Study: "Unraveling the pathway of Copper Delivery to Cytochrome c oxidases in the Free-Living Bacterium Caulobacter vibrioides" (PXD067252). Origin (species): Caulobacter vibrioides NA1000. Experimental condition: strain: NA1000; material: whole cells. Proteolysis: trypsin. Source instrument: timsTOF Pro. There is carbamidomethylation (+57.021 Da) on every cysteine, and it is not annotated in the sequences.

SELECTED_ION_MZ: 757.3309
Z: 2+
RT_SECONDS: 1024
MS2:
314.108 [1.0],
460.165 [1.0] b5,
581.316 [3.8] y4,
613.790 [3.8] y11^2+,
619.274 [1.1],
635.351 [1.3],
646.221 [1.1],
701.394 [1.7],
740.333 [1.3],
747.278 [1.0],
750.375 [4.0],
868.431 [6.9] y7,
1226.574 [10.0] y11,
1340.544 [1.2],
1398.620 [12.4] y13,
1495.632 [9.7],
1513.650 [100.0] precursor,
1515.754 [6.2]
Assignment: N(deam)GDTAADATDSYRR
Certainty: fairly high
Mods: deamidation on N1; Calculated monoisotopic mass: 1512.6441 Da; Error: +2.1 ppm; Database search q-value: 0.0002; Protein match: Beta-glucosidase (CCNA_02220, A0A0H3C9V1); Species: Caulobacter vibrioides; Observed mass: 1512.647 Da; Residues the ladder does not order: G2-D3, T4-A5, A6-D7, A8-D10, S11-R14